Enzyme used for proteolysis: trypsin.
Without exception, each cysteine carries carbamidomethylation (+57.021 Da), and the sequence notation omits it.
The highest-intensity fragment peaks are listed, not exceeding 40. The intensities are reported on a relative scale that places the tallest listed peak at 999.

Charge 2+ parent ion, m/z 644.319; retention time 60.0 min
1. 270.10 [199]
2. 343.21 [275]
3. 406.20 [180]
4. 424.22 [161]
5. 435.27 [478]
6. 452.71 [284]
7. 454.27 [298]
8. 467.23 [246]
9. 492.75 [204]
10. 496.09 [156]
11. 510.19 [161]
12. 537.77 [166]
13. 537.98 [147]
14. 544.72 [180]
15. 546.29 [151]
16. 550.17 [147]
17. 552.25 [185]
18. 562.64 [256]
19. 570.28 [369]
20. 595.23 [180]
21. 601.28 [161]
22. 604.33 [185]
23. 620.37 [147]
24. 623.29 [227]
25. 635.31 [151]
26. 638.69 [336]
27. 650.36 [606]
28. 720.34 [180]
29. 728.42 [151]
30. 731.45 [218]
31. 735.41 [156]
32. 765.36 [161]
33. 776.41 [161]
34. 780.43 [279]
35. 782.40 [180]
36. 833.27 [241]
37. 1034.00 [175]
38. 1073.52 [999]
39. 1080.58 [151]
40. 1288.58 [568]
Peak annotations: {"435.27": "y3 +LFR", "650.36": "y5 +SQ", "1073.52": "y8 +YEM", "546.29": "y4-NH3", "635.31": "prec-H2O++", "406.20": "int IYE"}
Sequences that fit:
1. TIYEMSQLFR - highly likely
Mods: none
Chemical formula: C58H90N14O17S
Intensity explained: 26%
Cleavages seen: 3 of 9
Neutral mass: 1286.623 Da